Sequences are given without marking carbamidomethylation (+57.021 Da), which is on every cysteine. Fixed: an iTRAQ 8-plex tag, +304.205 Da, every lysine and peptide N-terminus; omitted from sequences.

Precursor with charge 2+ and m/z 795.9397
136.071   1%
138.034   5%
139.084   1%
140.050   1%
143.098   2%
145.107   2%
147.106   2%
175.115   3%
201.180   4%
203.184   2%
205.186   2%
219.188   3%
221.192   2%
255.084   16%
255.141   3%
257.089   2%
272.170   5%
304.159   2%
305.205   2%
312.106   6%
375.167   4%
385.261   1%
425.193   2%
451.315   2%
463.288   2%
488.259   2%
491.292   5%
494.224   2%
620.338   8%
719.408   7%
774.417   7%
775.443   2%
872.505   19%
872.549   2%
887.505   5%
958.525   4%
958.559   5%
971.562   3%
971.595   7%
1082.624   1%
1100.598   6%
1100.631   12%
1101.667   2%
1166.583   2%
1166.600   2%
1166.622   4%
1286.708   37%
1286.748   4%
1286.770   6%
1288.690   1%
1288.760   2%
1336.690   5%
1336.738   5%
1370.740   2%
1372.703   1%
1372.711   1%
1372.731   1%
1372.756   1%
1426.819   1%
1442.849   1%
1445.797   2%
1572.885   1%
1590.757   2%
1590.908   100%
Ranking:
* WEVPYNLLPR	secure
Mods: only the fixed ones; Precursor error: -14.1 ppm; Share of listed intensity explained: 17%; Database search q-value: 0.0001; Observed mass: 1589.865 Da
Peak assignments:
136.071   1% "?"
138.034   5% "?"
139.084   1% "?"
140.050   1% "?"
143.098   2% "?"
145.107   2% "?"
147.106   2% "?"
175.115   3% "?"
201.180   4% "?"
203.184   2% "?"
205.186   2% "?"
219.188   3% "?"
221.192   2% "?"
255.084   16% "?"
255.141   3% "y2-NH3"
257.089   2% "?"
272.170   5% "y2"
304.159   2% "?"
305.205   2% "?"
312.106   6% "?"
375.167   4% "?"
385.261   1% "y3"
425.193   2% "?"
451.315   2% "?"
463.288   2% "a1"
488.259   2% "?"
491.292   5% "b1"
494.224   2% "?"
620.338   8% "b2"
719.408   7% "b3"
774.417   7% "?"
775.443   2% "y6"
872.505   19% "y7"
872.549   2% "?"
887.505   5% "?"
958.525   4% "?"
958.559   5% "?"
971.562   3% "y8"
971.595   7% "?"
1082.624   1% "?"
1100.598   6% "y9"
1100.631   12% "?"
1101.667   2% "?"
1166.583   2% "?"
1166.600   2% "?"
1166.622   4% "?"
1286.708   37% "?"
1286.748   4% "?"
1286.770   6% "?"
1288.690   1% "?"
1288.760   2% "?"
1336.690   5% "?"
1336.738   5% "?"
1370.740   2% "?"
1372.703   1% "?"
1372.711   1% "?"
1372.731   1% "?"
1372.756   1% "?"
1426.819   1% "?"
1442.849   1% "?"
1445.797   2% "?"
1572.885   1% "?"
1590.757   2% "?"
1590.908   100% "?"

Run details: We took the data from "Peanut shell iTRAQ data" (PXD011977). Sample organism: Arachis hypogaea. Experimental condition: run type: fraction series; material: shell; extract: high-pH reversed-phase peptide fraction; itraq channels: mixed treatment conditions. Peptides were generated by digestion with trypsin. Mass spectrometer used: TripleTOF 5600.